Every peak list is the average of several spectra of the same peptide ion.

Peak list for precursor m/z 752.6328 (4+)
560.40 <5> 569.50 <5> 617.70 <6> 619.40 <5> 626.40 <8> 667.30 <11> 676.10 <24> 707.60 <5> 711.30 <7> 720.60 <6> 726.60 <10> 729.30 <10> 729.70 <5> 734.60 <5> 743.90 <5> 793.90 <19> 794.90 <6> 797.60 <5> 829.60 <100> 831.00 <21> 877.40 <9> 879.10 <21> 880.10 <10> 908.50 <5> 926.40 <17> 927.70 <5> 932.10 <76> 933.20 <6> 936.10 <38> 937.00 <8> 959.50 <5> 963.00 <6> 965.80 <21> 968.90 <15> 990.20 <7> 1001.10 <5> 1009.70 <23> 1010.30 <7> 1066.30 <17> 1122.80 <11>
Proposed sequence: LTANQHVILFNVAENELGWINEHM(ox)AK, probability 90%
Modifications: oxidation on M24 | Elemental formula: C134H207N37O40S | Calculated mass: 3006.5022 Da | From protein: Sulfite reductase [NADPH] subunit beta (sir1, Q1K9C2) | Protein positions: 1285-1310 | Residues whose order the peaks leave open: A3-V7, N15-K26
Assignments:
m/z 569.50: b10^2
m/z 626.40: b11^2
m/z 676.10: b12^2
m/z 729.30: y12^2
m/z 793.90: y13^2
m/z 829.60: y14^2
m/z 877.40: b8
m/z 879.10: y15^2
m/z 932.10: y24^3
m/z 936.10: y16^2
m/z 965.80: y25^3
m/z 1009.70: y17^2
m/z 1066.30: y18^2
m/z 1122.80: y19^2

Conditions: Species: Schizosaccharomyces pombe. Ion dissociation was performed by CID. Low-resolution MS/MS; allow 0.5 m/z on fragment masses.